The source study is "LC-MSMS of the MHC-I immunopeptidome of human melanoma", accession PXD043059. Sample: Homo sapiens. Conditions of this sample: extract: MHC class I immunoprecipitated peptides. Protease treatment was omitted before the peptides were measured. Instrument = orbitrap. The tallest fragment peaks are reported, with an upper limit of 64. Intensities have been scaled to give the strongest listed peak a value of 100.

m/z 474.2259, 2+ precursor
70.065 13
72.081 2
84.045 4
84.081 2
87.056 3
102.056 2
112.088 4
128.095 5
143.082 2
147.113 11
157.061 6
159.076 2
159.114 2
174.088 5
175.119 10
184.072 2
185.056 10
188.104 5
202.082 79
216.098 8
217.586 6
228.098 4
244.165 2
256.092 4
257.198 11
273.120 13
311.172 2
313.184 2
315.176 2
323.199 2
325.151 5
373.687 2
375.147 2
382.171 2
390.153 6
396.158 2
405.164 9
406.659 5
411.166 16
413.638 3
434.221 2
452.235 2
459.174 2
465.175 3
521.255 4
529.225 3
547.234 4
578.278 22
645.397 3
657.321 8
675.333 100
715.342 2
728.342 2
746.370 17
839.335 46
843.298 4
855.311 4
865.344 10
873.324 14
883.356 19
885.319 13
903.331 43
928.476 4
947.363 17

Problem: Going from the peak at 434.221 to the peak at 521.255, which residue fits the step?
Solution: The gap equals 87.034 and corresponds to serine (S), which has a residue mass of 87.032.

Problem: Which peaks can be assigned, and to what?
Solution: 70.065 is Imm-P, 84.045 is Imm-E-H2O, 84.081 is Imm-K-NH3, 87.056 is Imm-N, 102.056 is Imm-E, 147.113 is y1, 159.076 is int(GT), 174.088 is a2, 184.072 is b2-H2O, 185.056 is b2-NH3, 202.082 is b2, 256.092 is b3-NH3, 273.120 is b3, 373.687 is y8^2, 434.221 is y4, 521.255 is y5, 529.225 is int(PGSGTE), 578.278 is y6, 657.321 is y7-H2O, 675.333 is y7, 746.370 is y8

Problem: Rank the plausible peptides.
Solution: SNAPGSGTEK (0.99)

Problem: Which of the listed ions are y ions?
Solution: y1, y4, y5, y6, y7 and y8.

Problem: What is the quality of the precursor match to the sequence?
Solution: Theoretical m/z 474.2251; mass error +1.7 ppm.